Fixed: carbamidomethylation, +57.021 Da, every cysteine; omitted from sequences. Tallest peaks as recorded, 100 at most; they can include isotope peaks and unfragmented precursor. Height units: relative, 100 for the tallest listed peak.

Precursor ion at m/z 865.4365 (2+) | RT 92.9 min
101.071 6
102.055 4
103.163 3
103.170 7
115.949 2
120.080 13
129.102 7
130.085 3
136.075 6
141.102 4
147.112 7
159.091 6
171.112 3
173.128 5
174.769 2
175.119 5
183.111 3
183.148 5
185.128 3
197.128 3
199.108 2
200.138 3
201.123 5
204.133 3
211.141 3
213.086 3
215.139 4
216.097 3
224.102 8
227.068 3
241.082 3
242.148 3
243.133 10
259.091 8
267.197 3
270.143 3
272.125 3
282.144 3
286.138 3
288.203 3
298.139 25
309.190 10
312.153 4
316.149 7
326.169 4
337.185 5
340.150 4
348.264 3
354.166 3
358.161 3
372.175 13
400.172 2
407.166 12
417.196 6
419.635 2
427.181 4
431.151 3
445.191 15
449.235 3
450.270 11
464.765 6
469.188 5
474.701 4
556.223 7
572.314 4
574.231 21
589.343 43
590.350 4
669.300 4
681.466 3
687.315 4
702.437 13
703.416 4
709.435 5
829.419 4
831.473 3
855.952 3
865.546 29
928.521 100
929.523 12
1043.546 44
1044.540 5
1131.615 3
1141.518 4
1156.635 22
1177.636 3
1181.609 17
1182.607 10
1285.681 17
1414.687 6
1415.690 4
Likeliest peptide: DSLEEIDPELPGFLR
Estimated confidence: almost certain, 99%
Modified residues: none
Molecular formula: C77H120N18O27
Calculated monoisotopic mass: 1728.8570 Da
Precursor error: +0.8 ppm
Share of listed intensity explained: 65%
Bonds covered: 10 of 14
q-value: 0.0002
Residues the ladder does not order: D1-L3, P11-F13
Marked peaks: E immonium at 102.055; F immonium at 120.080; internal SL-CO at 173.128; y1 at 175.119; internal SL-H2O at 183.111; internal LP-CO at 183.148; internal SL at 201.123; internal LP at 211.141; internal DP at 213.086; internal LE-CO at 215.139; internal EE-H2O at 241.082; internal LE at 243.133; internal EE at 259.091; y2 at 288.203; b3-H2O at 298.139; b3 at 316.149; internal IDP at 326.169; internal EID-H2O at 340.150; internal LEE-H2O at 354.166; internal EID at 358.161; internal LEE at 372.175; a4 at 417.196; b4-H2O at 427.181; b4 at 445.191; y8^2+ at 464.765; b5-H2O at 556.223; y5-NH3 at 572.314; b5 at 574.231; y5 at 589.343; y5 isotope at 590.350; b6-H2O at 669.300; b6 at 687.315; y6 at 702.437; y7 at 831.473; y8 at 928.521; y8 isotope at 929.523; y9 at 1043.546; y9 isotope at 1044.540; b10 at 1141.518; y10 at 1156.635; y11 at 1285.681

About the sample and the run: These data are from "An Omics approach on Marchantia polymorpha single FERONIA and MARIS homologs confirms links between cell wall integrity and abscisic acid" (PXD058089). Source organism: Marchantia polymorpha. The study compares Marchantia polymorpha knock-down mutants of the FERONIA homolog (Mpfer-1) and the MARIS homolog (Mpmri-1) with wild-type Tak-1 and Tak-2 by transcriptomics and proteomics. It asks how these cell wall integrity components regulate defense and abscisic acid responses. Thalli with rhizoids ground, urea/DTT extraction, chloroform-methanol precipitation, trypsin digest; pooled library SCX StageTip fractionation; EASY-nLC 1200 C18 nanoLC, Q Exactive Plus, data-dependent Top15 HCD. Cleavage enzyme: trypsin. Precursors were fragmented using HCD; instrument: Q Exactive Plus.